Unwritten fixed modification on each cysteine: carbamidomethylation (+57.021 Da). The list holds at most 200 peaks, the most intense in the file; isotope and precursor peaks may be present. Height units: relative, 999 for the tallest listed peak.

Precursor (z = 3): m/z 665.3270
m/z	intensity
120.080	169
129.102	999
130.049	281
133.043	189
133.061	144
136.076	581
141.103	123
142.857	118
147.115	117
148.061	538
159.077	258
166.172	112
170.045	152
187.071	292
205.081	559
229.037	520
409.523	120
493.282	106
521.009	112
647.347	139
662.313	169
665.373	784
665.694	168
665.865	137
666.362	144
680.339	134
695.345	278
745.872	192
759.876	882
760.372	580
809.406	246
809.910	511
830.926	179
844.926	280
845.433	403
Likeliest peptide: KMKGDYYRYLAEVATGE
Assignment confidence: strong, 90%
Modified residues: none; Elemental formula: C89H136N22O28S; Monoisotopic mass: 1992.9615 Da; Precursor error: -1.2 ppm; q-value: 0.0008; Protein: 14-3-3 protein gamma (YWHAG, P61981); Position in protein: 125-141; Measured neutral mass: 1992.959 Da
Assigned peaks: 130.049 = y1-H2O+, 136.076 = imm. Y, 148.061 = y1+, 159.077 = TG internal, 187.071 = y2-H2O+, 205.081 = y2+, 695.345 = b11++, 759.876 = b12++, 760.372 = b12++ M+1, 809.406 = b13++, 844.926 = b14++, 845.433 = b14++ M+1

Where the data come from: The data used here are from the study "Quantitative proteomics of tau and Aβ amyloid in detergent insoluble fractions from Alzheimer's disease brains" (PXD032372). Species: Homo sapiens. Sample details: material: frontal cortex; clinical group: Alzheimer's disease. Digestion: Lys-N. Mass spectrometer: Orbitrap Eclipse. Fragmentation method: HCD.